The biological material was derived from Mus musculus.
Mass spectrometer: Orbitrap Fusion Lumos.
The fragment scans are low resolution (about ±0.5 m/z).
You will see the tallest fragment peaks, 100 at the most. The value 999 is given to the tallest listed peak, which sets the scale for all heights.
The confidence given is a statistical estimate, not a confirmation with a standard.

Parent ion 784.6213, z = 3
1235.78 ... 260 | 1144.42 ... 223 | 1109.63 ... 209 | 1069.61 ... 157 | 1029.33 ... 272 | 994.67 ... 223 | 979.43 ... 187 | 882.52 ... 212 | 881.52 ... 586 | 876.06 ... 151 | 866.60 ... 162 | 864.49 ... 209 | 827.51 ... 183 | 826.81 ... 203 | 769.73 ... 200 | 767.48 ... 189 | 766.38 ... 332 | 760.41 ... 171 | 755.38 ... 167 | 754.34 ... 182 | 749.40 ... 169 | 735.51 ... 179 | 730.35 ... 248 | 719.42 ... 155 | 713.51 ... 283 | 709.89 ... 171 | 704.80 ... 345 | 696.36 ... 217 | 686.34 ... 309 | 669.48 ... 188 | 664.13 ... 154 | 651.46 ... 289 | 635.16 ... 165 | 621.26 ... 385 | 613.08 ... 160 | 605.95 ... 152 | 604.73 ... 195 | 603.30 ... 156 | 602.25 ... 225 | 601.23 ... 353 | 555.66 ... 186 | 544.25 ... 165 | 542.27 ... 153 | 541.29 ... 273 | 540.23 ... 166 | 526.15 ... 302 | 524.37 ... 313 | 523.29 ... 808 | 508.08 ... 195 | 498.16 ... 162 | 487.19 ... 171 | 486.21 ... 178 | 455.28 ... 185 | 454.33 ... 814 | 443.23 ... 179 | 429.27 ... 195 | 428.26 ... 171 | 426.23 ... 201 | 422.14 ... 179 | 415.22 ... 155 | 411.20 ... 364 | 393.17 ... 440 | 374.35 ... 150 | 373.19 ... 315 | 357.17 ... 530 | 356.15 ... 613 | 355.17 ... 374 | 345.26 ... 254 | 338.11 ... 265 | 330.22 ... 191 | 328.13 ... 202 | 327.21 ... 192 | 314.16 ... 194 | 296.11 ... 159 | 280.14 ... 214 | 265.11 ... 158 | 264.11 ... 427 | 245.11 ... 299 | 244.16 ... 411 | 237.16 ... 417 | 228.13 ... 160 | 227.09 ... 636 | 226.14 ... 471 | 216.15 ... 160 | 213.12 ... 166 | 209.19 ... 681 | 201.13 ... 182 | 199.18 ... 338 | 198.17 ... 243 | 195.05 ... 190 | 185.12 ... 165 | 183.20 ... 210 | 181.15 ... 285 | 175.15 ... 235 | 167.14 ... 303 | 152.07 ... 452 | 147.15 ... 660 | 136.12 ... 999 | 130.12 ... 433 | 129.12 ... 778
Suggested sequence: QDEMDES[+79.9663]DDDLDDKPS[+79.9663]PIK (confidence 0.99)
Formula: C88H140N22O47P2S | Theoretical neutral mass: 2350.8437 Da | Precursor error: -0.7 ppm | Explained intensity: 34% | Bond coverage: 8 of 18 | Protein's organism: Mus musculus | Neutral mass: 2350.842 Da
What each peak is:
  147.15 y1
  621.26 y5
  749.40 y6
  864.49 y7
  979.43 y8
  719.42 y12 2+
  244.16 b2
  373.19 b3
  866.60 b14 2+
  129.12 y1-H2O
  426.23 y4-H3PO4
  523.29 y5-H3PO4
  651.46 y6-H3PO4
  766.38 y7-H3PO4
  881.52 y8-H3PO4
  1109.63 y10-H3PO4
  613.08 y11-H3PO4 2+
  876.06 y15-H3PO4 2+
  226.14 b2-H2O
  227.09 b2-NH3
  355.17 b3-H2O
  356.15 b3-NH3
  486.21 b4-H2O
  601.23 b5-H2O
  216.15 a2
  345.26 a3
  767.48 y7-H3PO4 isotope
  882.52 y8-H3PO4 isotope